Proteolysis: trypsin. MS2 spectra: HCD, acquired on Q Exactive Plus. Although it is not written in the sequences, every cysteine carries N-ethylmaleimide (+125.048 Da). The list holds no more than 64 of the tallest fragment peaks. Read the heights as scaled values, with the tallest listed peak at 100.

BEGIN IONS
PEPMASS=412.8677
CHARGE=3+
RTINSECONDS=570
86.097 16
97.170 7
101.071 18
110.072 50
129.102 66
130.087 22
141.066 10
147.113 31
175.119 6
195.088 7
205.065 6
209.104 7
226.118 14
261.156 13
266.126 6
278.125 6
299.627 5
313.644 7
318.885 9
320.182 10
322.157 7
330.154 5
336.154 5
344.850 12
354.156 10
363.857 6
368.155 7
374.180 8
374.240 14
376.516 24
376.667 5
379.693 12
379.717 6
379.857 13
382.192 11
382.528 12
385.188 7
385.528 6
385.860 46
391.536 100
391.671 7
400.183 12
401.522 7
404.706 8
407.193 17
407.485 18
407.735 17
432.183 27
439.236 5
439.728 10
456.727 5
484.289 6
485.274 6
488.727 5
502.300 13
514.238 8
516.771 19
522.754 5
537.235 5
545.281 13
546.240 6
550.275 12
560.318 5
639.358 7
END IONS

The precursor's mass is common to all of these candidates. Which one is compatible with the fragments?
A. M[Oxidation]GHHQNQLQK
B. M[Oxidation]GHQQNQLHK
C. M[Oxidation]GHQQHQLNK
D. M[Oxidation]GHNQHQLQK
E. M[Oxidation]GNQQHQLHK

M[Oxidation]GHQQHQLNK, listed as C.

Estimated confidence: 0.99
Fragment annotation:
86.097: imm. L/I
101.071: imm. Q
110.072: imm. H
129.102: y1-H2O
130.087: y1-NH3
141.066: b2-CH4SO
147.113: y1
205.065: b2
261.156: y2
278.125: b3-CH4SO
299.627: b5++
320.182: y5++
344.850: y8+++
363.857: y9+++
368.155: b6++
374.240: y3
391.536: precursor-CH4SO+++
407.193: precursor-NH3+++
432.183: b7++
439.728: y7-NH3++
484.289: y4-H2O
485.274: y4-NH3
488.727: b8++
502.300: y4
516.771: y8++
537.235: b9-NH3++
545.281: y9++
639.358: y5